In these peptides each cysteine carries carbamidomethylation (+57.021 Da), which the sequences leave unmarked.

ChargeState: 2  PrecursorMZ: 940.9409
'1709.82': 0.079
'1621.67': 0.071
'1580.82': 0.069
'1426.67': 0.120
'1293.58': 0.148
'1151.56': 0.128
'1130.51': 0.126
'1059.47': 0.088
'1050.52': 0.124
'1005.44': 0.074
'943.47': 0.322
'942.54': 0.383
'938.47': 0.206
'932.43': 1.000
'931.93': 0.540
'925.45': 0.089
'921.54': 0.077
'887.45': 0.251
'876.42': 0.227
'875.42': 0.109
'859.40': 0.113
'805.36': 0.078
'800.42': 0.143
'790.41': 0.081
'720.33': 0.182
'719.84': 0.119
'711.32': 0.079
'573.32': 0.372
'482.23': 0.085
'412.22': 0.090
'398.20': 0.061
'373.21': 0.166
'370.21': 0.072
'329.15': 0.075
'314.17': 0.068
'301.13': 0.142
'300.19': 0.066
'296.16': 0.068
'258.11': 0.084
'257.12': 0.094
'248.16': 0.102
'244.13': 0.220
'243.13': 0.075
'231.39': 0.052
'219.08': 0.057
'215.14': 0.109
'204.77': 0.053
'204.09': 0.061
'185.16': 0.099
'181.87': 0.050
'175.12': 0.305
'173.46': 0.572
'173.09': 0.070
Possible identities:
1) ELAEQYAAETSDQNRR, 99%
PTMs: none | Chemical formula: C76H121N25O31 | Precursor error: +0.6 ppm | Cleavages seen: 8 of 15 | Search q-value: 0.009
Fragment assignments: {"175.12": "y1", "573.32": "y4", "719.84": "y12 2+", "243.13": "b2", "314.17": "b3", "805.36": "b7", "876.42": "b8", "1005.44": "b9", "859.40": "y7-NH3", "1059.47": "y9-NH3", "1130.51": "y10-NH3", "1293.58": "y11-NH3", "711.32": "y12-NH3 2+", "296.16": "b3-H2O", "215.14": "a2", "931.93": "prec-H2O 2+", "932.43": "prec-NH3 2+", "258.11": "int. EQ", "329.15": "int. AEQ"}

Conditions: Proteolytic enzyme: trypsin. How were the spectra acquired? On Orbitrap Fusion, using HCD.